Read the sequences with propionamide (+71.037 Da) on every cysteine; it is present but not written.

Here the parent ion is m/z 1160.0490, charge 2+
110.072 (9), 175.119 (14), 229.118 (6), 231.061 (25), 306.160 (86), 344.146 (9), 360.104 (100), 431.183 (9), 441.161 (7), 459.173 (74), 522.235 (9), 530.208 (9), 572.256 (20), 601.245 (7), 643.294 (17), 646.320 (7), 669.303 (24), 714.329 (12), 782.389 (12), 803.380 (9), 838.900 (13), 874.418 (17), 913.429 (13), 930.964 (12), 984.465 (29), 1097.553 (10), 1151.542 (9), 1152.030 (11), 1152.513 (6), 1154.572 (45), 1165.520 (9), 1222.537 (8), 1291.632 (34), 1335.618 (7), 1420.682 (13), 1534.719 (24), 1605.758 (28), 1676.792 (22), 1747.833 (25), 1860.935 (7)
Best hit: DDEVIAAANEHGIAMIFTDMR
P(correct): 0.99
Modified residues: none; Error: +7.0 ppm; Neutral mass: 2318.083 Da; Order not fixed by the main ion series: T18-D19
Identified fragments: 110.072 immonium H, 175.119 y1+, 229.118 internal EV, 231.061 b2+, 306.160 y2+, 344.146 internal DEV, 360.104 b3+, 441.161 b4-H2O+, 459.173 b4+, 522.235 y4+, 572.256 b5+, 643.294 b6+, 646.320 y11++, 669.303 y5+, 714.329 b7+, 782.389 y6+, 803.380 y14++, 838.900 y15++, 874.418 y16++, 913.429 y7+, 930.964 y17++, 984.465 y8+, 1097.553 y9+, 1154.572 y10+, 1165.520 b11+, 1222.537 b12+, 1291.632 y11+, 1335.618 b13+, 1420.682 y12+, 1534.719 y13+, 1605.758 y14+, 1676.792 y15+, 1747.833 y16+

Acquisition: Cleavage enzyme: trypsin. For these measurements the instrument was Q Exactive.